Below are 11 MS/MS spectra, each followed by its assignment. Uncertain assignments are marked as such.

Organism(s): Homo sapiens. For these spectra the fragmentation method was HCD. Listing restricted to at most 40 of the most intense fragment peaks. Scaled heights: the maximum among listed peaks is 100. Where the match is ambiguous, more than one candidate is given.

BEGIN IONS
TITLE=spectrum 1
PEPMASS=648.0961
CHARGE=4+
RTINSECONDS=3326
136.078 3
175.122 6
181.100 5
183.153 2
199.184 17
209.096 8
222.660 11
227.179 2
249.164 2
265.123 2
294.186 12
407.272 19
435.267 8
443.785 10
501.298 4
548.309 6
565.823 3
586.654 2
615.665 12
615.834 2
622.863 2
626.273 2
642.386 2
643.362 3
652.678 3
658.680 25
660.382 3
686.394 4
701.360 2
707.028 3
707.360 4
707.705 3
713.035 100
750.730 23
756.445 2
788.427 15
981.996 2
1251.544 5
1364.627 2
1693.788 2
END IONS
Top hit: EPLIYESDRDGAIEDIITVIKTV - tentative, 60%
Peak identities: 548.309 is y15^3+ | 586.654 is y16^3+ | 615.665 is y17^3+ | 658.680 is y18^3+ | 713.035 is y19^3+ | 750.730 is y20^3+ | 788.427 is y21^3+ | 615.834 is y22^4+

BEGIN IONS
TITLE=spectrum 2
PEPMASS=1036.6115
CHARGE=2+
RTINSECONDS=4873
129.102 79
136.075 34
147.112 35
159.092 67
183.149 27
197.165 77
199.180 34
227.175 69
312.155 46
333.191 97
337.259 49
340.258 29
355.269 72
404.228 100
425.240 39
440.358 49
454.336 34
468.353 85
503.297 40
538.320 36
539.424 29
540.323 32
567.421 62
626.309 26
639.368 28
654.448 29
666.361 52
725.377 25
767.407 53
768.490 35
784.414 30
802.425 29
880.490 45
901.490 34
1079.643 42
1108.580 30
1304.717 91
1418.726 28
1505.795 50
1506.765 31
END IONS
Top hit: KLLIVSNPVDILTYVAWK - leaning, 80%; KLIIVSNPVDILTYVAWK - doubtful, 20%
Mass alone cannot separate the I and L versions.
Peak identities (top candidate): 147.112 is y1 | 333.191 is y2 | 404.228 is y3 | 503.297 is y4 | 666.361 is y5 | 767.407 is y6 | 880.490 is y7 | 1304.717 is y11 | 1505.795 is y13 | 355.269 is b3 | 468.353 is b4 | 567.421 is b5 | 654.448 is b6 | 768.490 is b7 | 1079.643 is b10 | 540.323 is b10^2+ | 129.102 is y1-H2O | 337.259 is b3-H2O | 440.358 is a4 | 539.424 is a5 | 199.180 is internal LL-CO | 227.175 is internal LL | 312.155 is internal PVD | 340.258 is internal LLI | 425.240 is internal PVDI | 538.320 is internal PVDIL | 639.368 is internal PVDILT | 136.075 is imm Y | 159.092 is imm W

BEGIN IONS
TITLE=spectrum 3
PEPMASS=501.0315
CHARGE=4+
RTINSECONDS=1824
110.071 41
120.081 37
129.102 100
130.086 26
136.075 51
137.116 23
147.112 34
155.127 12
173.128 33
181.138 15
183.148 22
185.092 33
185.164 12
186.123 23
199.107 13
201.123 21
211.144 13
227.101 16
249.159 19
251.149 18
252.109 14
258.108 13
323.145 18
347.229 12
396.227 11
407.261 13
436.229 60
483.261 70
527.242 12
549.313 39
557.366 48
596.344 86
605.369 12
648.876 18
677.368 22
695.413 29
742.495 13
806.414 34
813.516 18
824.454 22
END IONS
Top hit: DPEIHLSGPLEAGKPITVK - fairly confident, 90%
Calculated monoisotopic mass: 2000.0942 Da
Mass error: +1.3 ppm
Matched intensity: 33%
Peak identities: 147.112 is y1 | 347.229 is y3 | 557.366 is y5 | 813.516 is y8 | 407.261 is y8^2+ | 605.369 is y12^2+ | 648.876 is y13^2+ | 129.102 is y1-H2O | 130.086 is y1-NH3 | 185.092 is a2 | 258.108 is internal EAG | 110.071 is imm H

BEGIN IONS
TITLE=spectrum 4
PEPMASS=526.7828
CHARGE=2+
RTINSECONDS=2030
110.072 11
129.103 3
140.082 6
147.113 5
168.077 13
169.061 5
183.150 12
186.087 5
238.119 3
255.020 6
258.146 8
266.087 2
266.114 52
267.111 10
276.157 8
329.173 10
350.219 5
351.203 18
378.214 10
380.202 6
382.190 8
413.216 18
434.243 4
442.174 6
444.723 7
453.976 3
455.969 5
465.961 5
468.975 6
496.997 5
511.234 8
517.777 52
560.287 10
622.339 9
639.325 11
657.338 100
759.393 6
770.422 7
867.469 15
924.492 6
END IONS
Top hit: QGPLPFHEK - confident, 99%
Calculated monoisotopic mass: 1051.5451 Da
Mass error: +5.7 ppm
Matched intensity: 83%
Peak identities: 147.113 is y1 | 276.157 is y2 | 413.216 is y3 | 560.287 is y4 | 657.338 is y5 | 329.173 is y5^2+ | 770.422 is y6 | 867.469 is y7 | 434.243 is y7^2+ | 924.492 is y8 | 186.087 is b2 | 129.103 is y1-H2O | 258.146 is y2-H2O | 639.325 is y5-H2O | 168.077 is b2-H2O | 169.061 is b2-NH3 | 266.114 is b3-NH3 | 378.214 is b4-H2O | 622.339 is b6-H2O | 759.393 is b7-H2O | 380.202 is b7-H2O^2+ | 444.723 is b8-H2O^2+ | 517.777 is parent-H2O^2+ | 267.111 is internal HE | 382.190 is internal PFH | 511.234 is internal PFHE | 110.072 is imm H

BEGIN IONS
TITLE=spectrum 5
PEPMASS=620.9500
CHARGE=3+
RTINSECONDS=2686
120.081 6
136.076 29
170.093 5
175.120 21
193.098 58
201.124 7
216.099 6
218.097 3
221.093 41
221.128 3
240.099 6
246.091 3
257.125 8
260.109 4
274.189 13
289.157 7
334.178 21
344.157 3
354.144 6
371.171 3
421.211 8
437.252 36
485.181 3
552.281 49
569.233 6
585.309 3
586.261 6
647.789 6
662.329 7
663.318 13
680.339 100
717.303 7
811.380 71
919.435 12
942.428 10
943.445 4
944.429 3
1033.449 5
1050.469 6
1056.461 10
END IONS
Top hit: GYLSQQQNMMQDYVR - confident, 99%
Calculated monoisotopic mass: 1859.8295 Da
Mass error: -0.7 ppm
Matched intensity: 90%
Peak identities: 175.120 is y1 | 274.189 is y2 | 437.252 is y3 | 552.281 is y4 | 680.339 is y5 | 811.380 is y6 | 942.428 is y7 | 1056.461 is y8 | 221.093 is b2 | 334.178 is b3 | 421.211 is b4 | 919.435 is b8 | 1050.469 is b9 | 662.329 is y5-H2O | 663.318 is y5-NH3 | 647.789 is y10-H2O^2+ | 1033.449 is b9-NH3 | 193.098 is a2 | 201.124 is internal LS | 216.099 is internal SQ | 218.097 is internal NM-CO | 246.091 is internal NM | 257.125 is internal QQ | 260.109 is internal MQ | 344.157 is internal SQQ | 371.171 is internal QQN | 136.076 is imm Y

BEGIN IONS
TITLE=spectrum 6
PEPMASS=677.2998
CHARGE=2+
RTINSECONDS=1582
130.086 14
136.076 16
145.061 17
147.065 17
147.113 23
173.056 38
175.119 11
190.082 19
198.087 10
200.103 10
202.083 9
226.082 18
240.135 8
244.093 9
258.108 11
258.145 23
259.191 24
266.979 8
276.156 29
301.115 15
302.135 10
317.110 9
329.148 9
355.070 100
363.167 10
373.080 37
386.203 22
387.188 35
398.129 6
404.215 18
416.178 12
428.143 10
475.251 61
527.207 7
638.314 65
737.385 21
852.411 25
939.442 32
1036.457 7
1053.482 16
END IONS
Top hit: GDQNSDVYAQEK - confident, 99%
Calculated monoisotopic mass: 1352.5844 Da
Mass error: +0.4 ppm
Matched intensity: 68%
Peak identities: 147.113 is y1 | 276.156 is y2 | 404.215 is y3 | 475.251 is y4 | 638.314 is y5 | 737.385 is y6 | 852.411 is y7 | 939.442 is y8 | 1053.482 is y9 | 173.056 is b2 | 301.115 is b3 | 130.086 is y1-NH3 | 258.145 is y2-H2O | 386.203 is y3-H2O | 387.188 is y3-NH3 | 1036.457 is y9-NH3 | 398.129 is b4-NH3 | 145.061 is a2 | 200.103 is internal AQ | 202.083 is internal NS | 244.093 is internal DQ | 258.108 is internal QE | 302.135 is internal SDV | 317.110 is internal NSD | 329.148 is internal AQE | 363.167 is internal YAQ | 416.178 is internal NSDV | 136.076 is imm Y

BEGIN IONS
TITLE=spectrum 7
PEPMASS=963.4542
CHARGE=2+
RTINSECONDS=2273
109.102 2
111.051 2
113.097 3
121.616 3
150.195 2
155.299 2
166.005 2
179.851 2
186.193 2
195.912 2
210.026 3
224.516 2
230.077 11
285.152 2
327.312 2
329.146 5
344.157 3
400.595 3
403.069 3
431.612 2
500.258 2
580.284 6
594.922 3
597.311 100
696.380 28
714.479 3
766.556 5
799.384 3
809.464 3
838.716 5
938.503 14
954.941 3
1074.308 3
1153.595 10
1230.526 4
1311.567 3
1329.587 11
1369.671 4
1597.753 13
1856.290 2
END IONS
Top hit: NDVGGGGSESQELVPRPGGN - confident, 99%
Calculated monoisotopic mass: 1924.8875 Da
Mass error: +3.3 ppm
Matched intensity: 78%
Peak identities: 344.157 is y4 | 500.258 is y5 | 597.311 is y6 | 696.380 is y7 | 809.464 is y8 | 938.503 is y9 | 1153.595 is y11 | 1369.671 is y13 | 1597.753 is y17 | 799.384 is y17^2+ | 230.077 is b2 | 329.146 is b3 | 1230.526 is b13 | 1329.587 is b14 | 580.284 is y6-NH3 | 954.941 is parent-NH3^2+

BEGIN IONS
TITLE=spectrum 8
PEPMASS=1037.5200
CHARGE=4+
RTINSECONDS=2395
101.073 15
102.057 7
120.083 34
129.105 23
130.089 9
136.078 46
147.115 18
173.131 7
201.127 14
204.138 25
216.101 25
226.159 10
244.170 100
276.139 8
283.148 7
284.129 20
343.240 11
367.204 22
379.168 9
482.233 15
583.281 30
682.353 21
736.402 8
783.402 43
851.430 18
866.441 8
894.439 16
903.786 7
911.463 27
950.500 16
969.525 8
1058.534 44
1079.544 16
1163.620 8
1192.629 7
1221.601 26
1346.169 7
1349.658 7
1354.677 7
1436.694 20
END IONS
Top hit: LTIC[Carbamidomethyl]SLEGALVRRQAKEPC[Carbamidomethyl]VESLVSQYFQTVTDYGK picked at isotope +1 - leaning, 70%; LTIC[Carbamidomethyl]SLEGALVRRQ[Deamidated]AKEPC[Carbamidomethyl]VESLVSQYFQTVTDYGK - doubtful, 20%
The extra dalton could be deamidation or an isotope peak.
Peak identities (top candidate): 147.115 is y1 | 204.138 is y2 | 367.204 is y3 | 482.233 is y4 | 583.281 is y5 | 682.353 is y6 | 783.402 is y7 | 911.463 is y8 | 1058.534 is y9 | 1221.601 is y10 | 1349.658 is y11 | 1436.694 is y12 | 129.105 is y1-H2O | 130.089 is y1-NH3 | 894.439 is y8-NH3 | 173.131 is internal SL-CO | 201.127 is internal SL | 216.101 is internal SQ | 276.139 is internal FQ | 379.168 is internal SQY | 101.073 is imm Q | 102.057 is imm E | 120.083 is imm F | 136.078 is imm Y

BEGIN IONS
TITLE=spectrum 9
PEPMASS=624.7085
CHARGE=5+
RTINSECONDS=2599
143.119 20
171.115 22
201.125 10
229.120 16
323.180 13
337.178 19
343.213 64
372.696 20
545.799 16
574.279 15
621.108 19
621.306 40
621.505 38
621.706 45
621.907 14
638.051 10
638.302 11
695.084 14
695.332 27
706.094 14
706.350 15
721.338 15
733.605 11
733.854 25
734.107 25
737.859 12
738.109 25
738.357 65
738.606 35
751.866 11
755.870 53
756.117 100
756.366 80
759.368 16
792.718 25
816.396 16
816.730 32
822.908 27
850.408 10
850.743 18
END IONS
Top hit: VAEHHVATLSGHSQEVC[Carbamidomethyl]GLRWAPDGRHL - tentative, 60%
Peak identities: 171.115 is b2 | 574.279 is b5 | 337.178 is b6^2+ | 372.696 is b7^2+ | 143.119 is a2 | 621.108 is parent-H2O^5+ | 621.306 is parent-NH3^5+ | 621.505 is parent-NH3^5+ isotope | 621.706 is parent-NH3^5+ 2nd isotope | 621.907 is parent-NH3^5+ 3rd isotope

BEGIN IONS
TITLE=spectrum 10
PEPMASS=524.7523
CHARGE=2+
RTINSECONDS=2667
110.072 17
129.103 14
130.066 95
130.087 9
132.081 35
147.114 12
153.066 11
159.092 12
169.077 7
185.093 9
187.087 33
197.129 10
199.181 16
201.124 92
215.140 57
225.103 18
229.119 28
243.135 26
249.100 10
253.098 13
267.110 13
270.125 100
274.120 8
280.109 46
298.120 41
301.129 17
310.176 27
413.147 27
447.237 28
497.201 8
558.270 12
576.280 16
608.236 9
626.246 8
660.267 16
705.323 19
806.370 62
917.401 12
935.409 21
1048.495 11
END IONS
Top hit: LETEEHYK - confident, 99%
Calculated monoisotopic mass: 1047.4873 Da
Mass error: +2.6 ppm
Matched intensity: 34%
Peak identities: 147.114 is y1 | 310.176 is y2 | 447.237 is y3 | 576.280 is y4 | 705.323 is y5 | 806.370 is y6 | 935.409 is y7 | 243.135 is b2 | 129.103 is y1-H2O | 130.087 is y1-NH3 | 558.270 is y4-H2O | 917.401 is y7-H2O | 215.140 is a2 | 1048.495 is parent | 497.201 is internal TEEH | 110.072 is imm H

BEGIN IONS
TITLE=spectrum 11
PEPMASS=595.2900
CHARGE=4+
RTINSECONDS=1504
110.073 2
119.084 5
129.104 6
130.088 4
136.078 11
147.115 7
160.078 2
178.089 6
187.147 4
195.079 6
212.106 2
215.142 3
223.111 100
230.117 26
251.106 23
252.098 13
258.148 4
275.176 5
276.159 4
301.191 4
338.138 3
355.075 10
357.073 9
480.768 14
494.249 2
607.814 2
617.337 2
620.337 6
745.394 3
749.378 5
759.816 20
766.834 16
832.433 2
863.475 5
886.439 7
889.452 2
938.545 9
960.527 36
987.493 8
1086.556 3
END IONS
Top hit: WKSHKSYSC[Carbamidomethyl]QVTHEGSTVEK - fairly confident, 90%
Calculated monoisotopic mass: 2377.1121 Da
Mass error: +7.9 ppm
Matched intensity: 18%
Peak identities: 147.115 is y1 | 276.159 is y2 | 620.337 is y6 | 749.378 is y7 | 886.439 is y8 | 987.493 is y9 | 494.249 is y9^2+ | 1086.556 is y10 | 607.814 is y11^2+ | 129.104 is y1-H2O | 130.088 is y1-NH3 | 258.148 is y2-H2O | 110.073 is imm H | 136.078 is imm Y